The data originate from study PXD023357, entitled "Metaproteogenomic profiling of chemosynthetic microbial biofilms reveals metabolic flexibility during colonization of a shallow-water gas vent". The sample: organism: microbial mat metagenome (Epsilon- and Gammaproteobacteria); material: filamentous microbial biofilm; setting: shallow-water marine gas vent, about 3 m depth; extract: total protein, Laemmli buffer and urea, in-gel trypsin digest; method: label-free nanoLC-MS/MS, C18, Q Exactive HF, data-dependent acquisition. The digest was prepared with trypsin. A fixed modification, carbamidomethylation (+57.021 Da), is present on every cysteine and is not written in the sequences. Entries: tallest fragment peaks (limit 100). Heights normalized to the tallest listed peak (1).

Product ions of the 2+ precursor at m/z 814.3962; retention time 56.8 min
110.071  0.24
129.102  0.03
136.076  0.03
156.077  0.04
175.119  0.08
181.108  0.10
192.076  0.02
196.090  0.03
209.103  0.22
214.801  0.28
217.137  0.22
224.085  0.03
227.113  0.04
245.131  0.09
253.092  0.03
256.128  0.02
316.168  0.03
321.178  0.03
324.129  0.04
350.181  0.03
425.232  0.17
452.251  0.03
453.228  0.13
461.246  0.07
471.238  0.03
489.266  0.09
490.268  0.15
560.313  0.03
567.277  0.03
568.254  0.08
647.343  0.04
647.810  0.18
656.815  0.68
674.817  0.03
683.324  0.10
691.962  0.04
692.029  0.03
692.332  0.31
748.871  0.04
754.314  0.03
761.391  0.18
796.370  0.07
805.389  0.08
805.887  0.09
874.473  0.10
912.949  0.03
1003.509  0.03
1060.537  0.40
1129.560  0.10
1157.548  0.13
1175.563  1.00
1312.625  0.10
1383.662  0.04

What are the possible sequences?
- MIAHN[Deamidated]GEINSVTANR 99%

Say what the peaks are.
y11 1175.56, y12++ 656.82, y10 1060.54, y13++ 692.33, imm. H 110.07, int. AH 209.10, a2 217.14, y12-H2O++ 647.81, y7 761.39, a4 425.23, y11-H2O 1157.55, b4 453.23, int. AH-CO 181.11, y13-H2O++ 683.32, y12 1312.63, y8 874.47, precursor-NH3++ 805.89, b2 245.13, precursor-H2O++ 805.39, b5 568.25, y1 175.12, y4 461.25, y13 1383.66, y14++ 748.87, y6 647.34, int. AHN[Deamidated] 324.13, y9 1003.51, y5 560.31, b3 316.17, b7 754.31, int. HN[Deamidated] 253.09

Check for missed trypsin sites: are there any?
Count: 0.

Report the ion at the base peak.
The ion y11 accounts for m/z 1175.563: the last 11 residues (NGEINSVTANR), charge 1+.

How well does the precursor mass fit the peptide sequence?
The error is -0.3 ppm relative to the theoretical m/z of 814.3965.

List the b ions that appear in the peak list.
b2, b3, b4, b5 and b7.